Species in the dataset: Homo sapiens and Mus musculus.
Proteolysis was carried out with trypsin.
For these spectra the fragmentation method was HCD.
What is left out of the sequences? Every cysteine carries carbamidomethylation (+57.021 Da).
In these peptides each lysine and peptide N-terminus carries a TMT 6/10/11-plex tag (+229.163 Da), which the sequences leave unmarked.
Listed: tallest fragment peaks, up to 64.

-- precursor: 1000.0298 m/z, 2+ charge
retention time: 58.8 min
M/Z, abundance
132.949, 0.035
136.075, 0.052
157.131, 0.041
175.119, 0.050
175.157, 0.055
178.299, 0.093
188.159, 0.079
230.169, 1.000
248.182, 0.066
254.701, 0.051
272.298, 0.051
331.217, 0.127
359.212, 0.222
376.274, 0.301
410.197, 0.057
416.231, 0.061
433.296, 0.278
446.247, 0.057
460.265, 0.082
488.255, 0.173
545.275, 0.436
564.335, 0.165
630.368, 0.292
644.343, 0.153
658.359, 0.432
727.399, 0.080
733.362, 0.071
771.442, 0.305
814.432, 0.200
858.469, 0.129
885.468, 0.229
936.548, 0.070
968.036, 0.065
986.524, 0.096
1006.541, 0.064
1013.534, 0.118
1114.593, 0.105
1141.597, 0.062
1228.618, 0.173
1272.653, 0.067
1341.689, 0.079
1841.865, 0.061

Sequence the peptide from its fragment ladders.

For precursor m/z 1000.0298 and charge 2+: neutral mass 1998.045 Da.

y series, read from the C-terminus, beginning at water plus a proton (19.018):
y1 376.274: +357.256 = K(+229.16)
y2 433.296: +57.022 = G
y3 564.335: +131.039 = M
y4 727.399: +163.064 = Y
y5 814.432: +87.033 = S
y6 885.468: +71.036 = A
y7 1013.534: +128.066 = Q
y8 1141.597: +128.063 = Q
y9 1228.618: +87.021 = S
y10 1341.689: +113.071 = L/I
From the last y ion up to MH+: 657.36 = a stretch of undetermined residues

b series, reading in from the N-terminus, initial value a proton (1.007):
b1 359.212: +358.205 = E with the terminal +229.16
b2 488.255: +129.043 = E
b3 545.275: +57.020 = G
b4 658.359: +113.084 = L/I
b5 771.442: +113.083 = L/I
b6 858.469: +87.027 = S
b7 986.524: +128.055 = Q
b8 1114.593: +128.069 = Q
b10 1272.653: +158.060 = a mass that would fit A + S, or G + T

Calculated mass 1998.050 Da; matched peptide EEGIISQQASYMGK. Note that the steps do not separate L from I.

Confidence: 0.99
Ion assignments:
imm Y 136.075
intact tag 230.169
a1 331.217
b1 359.212
y1 376.274
y2 433.296
a2 460.265
b2 488.255
b3 545.275
y3 564.335
a4 630.368
b4 658.359
y4 727.399
b5 771.442
y5 814.432
b6 858.469
y6 885.468
b7 986.524
y7 1013.534
b8 1114.593
y8 1141.597
y9 1228.618
b10 1272.653
y10 1341.689